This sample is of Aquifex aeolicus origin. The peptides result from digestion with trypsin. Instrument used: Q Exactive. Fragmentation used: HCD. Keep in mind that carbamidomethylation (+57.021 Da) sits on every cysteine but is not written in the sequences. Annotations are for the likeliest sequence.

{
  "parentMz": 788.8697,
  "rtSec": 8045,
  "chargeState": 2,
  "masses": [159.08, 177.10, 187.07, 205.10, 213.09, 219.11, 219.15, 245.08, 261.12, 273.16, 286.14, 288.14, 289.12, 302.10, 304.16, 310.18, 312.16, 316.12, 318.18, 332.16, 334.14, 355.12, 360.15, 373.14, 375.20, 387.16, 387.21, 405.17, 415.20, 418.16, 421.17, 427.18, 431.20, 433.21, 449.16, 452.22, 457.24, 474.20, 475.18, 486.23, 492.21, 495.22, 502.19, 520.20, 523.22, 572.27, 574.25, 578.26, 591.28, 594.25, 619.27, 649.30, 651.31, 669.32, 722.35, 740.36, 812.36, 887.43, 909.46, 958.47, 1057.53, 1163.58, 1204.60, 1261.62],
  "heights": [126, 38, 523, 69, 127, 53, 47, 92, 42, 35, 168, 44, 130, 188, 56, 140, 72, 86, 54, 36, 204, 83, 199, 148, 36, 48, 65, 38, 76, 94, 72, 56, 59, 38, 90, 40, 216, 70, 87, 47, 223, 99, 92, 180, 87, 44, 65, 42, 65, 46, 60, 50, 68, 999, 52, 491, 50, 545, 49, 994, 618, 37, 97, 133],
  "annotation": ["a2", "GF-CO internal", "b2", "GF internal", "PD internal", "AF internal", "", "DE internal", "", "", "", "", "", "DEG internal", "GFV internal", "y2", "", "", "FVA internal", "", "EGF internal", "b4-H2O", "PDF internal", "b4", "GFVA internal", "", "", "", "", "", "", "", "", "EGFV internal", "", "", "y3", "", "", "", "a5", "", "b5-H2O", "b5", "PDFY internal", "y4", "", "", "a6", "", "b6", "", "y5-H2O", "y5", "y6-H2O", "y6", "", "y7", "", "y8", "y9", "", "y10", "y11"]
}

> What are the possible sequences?
ADEGFVAFAPDFYK (confidence 0.99)

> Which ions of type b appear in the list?
b2, b4, b5 and b6.

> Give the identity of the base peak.
The m/z 669.32 peak is y5, meaning the last 5 residues (PDFYK), charge 1+.

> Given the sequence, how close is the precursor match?
Error +0.2 ppm vs. calculated m/z 788.8696.

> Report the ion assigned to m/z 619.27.
m/z 619.27 is assigned as b6, that is, the first 6 residues (ADEGFV), charge 1+.